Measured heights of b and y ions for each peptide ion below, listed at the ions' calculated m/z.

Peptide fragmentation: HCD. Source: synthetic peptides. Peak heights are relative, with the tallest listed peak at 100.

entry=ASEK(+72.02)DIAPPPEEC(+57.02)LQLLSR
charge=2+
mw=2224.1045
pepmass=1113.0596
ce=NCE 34
MZ:175.119 I:100.00 annotation:y1
MZ:262.151 I:27.88 annotation:y2
MZ:288.119 I:18.99 annotation:b3
MZ:375.235 I:27.05 annotation:y3
MZ:488.235 I:66.60 annotation:b4
MZ:488.319 I:20.89 annotation:y4
MZ:603.262 I:99.37 annotation:b5
MZ:616.378 I:27.47 annotation:y5
MZ:716.346 I:38.33 annotation:b6
MZ:729.462 I:20.31 annotation:y6
MZ:787.383 I:24.85 annotation:b7
END

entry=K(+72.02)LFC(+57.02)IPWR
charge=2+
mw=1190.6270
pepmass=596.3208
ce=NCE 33
MZ:175.119 I:65.82 annotation:y1
MZ:314.207 I:85.69 annotation:b2
MZ:458.251 I:100.00 annotation:y3
MZ:461.276 I:56.10 annotation:b3
MZ:571.335 I:24.87 annotation:y4
END

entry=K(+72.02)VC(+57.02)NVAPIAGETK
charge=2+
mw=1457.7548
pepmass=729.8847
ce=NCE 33
MZ:147.113 I:39.94 annotation:y1
MZ:248.160 I:17.43 annotation:y2
MZ:300.192 I:40.43 annotation:b2
MZ:434.225 I:24.49 annotation:y4
MZ:460.222 I:8.78 annotation:b3
MZ:505.262 I:42.90 annotation:y5
MZ:715.398 I:100.00 annotation:y7
MZ:786.436 I:88.92 annotation:y8
MZ:885.504 I:20.52 annotation:y9
MZ:999.547 I:21.06 annotation:y10
END

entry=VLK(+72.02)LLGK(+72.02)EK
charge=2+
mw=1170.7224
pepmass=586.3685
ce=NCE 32
MZ:147.113 I:18.24 annotation:y1
MZ:213.160 I:27.20 annotation:b2
MZ:267.150 I:1.40 annotation:y4++
MZ:276.155 I:10.64 annotation:y2
MZ:348.736 I:0.85 annotation:b6++
MZ:413.276 I:62.16 annotation:b3
MZ:476.271 I:10.90 annotation:y3
MZ:480.292 I:15.21 annotation:y7++
MZ:513.316 I:0.71 annotation:b8++
MZ:526.360 I:8.79 annotation:b4
MZ:533.293 I:62.45 annotation:y4
MZ:536.834 I:17.10 annotation:y8++
MZ:646.377 I:80.71 annotation:y5
MZ:759.461 I:100.00 annotation:y6
MZ:959.577 I:70.70 annotation:y7
MZ:1072.661 I:13.11 annotation:y8
END